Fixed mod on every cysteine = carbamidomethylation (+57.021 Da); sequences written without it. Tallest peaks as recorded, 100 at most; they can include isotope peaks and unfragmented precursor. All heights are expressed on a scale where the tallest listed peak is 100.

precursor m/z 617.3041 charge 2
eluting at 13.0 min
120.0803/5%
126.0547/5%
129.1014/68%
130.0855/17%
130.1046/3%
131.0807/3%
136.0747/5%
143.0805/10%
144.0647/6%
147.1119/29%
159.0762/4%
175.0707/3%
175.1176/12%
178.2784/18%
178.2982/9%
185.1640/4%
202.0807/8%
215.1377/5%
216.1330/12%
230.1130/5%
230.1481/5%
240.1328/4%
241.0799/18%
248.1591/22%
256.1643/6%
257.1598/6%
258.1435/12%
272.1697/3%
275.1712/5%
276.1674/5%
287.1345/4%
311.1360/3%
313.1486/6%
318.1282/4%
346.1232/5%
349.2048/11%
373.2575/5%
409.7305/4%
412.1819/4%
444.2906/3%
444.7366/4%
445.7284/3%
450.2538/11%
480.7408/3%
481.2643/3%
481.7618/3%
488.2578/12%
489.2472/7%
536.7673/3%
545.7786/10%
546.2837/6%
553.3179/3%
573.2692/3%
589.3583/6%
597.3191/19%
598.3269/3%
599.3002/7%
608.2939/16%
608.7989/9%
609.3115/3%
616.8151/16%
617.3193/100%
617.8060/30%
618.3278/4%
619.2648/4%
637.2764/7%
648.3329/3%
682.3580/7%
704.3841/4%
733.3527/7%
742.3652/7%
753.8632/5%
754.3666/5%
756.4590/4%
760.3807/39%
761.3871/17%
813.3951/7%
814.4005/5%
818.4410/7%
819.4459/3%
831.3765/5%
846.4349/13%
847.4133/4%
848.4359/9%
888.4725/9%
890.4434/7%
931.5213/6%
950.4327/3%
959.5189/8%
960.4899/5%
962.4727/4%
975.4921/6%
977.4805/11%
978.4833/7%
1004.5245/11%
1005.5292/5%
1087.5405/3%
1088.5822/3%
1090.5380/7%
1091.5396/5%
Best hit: (ac)-TDSKYFTTTK
Probability: 99%
Elemental formula: C55H84N12O20 | Calculated mass: 1232.5925 Da | Error: +0.9 ppm | Backbone bonds with an ion: 9 of 9 | Protein: AP-1 complex subunit beta-1 (Ap1b1, O35643) | Location: 2-11
Ion assignments: 147.1119: y1; 248.1591: y2; 349.2048: y3; 450.2538: y4; 597.3191: y5; 760.3807: y6; 888.4725: y7; 444.7366: y7^2; 975.4921: y8; 488.2578: y8^2; 1090.5380: y9; 545.7786: y9^2; 144.0647: b1; 346.1232: b3; 637.2764: b5; 129.1014: y1-H2O; 130.0855: y1-NH3; 230.1481: y2-H2O; 742.3652: y6-H2O; 536.7673: y9-H2O^2; 241.0799: b2-H2O; 619.2648: b5-H2O; 318.1282: a3; 608.2939: precursor-H2O^2; 412.1819: int YFT; 120.0803: imm F; 136.0747: imm Y; 130.1046: y1-H2O M+1; 546.2837: y9^2 M+1; 598.3269: y5 M+1; 608.7989: precursor-H2O^2 M+1; 761.3871: y6 M+1; 1091.5396: y9 M+1

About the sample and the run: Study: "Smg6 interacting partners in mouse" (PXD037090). The sample under study is from Mus musculus. Protein cleavage by trypsin. Data were collected with HCD fragmentation on LTQ Orbitrap Elite.